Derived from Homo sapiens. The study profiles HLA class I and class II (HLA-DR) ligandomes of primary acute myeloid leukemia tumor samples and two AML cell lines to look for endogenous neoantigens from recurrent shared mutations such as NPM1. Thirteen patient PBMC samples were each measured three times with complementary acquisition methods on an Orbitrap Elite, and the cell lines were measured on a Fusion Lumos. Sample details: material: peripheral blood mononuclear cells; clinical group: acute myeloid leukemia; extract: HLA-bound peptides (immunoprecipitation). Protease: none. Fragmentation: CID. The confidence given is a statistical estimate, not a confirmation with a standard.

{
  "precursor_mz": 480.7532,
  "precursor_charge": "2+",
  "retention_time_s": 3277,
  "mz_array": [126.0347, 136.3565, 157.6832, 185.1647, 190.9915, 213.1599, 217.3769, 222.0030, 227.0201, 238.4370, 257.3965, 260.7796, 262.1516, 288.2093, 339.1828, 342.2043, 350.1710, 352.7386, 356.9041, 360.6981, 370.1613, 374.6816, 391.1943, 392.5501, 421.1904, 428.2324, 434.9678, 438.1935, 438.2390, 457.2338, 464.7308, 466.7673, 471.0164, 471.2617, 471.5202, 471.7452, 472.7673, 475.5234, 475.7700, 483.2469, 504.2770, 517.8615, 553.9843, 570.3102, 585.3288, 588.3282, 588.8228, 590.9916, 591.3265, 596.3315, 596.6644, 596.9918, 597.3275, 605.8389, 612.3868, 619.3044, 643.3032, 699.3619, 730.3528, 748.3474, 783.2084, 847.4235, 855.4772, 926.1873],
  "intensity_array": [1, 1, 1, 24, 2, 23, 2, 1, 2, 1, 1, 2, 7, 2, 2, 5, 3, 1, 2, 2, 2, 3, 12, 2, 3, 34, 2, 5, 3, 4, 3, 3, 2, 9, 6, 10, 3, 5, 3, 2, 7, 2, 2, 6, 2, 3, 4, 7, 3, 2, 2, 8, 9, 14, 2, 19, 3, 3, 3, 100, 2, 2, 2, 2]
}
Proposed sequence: LVEDLERS
Probability: 98%
Runners-up: n/a
Mods: none | Elemental formula: C40H69N11O16 | Calculated mass: 959.4924 Da | Error: -0.5 ppm | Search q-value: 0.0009 | Species: Homo sapiens
Labelled peaks:
a2: 185.1647
b2: 213.1599
y2: 262.1516
b3: 342.2043
y6²⁺: 374.6816
y3: 391.1943
b7²⁺: 428.2324
b4: 457.2338
precursor-H2O²⁺: 471.7452
y4: 504.2770
b5: 570.3102
y5: 619.3044
b6: 699.3619
y6: 748.3474
y7: 847.4235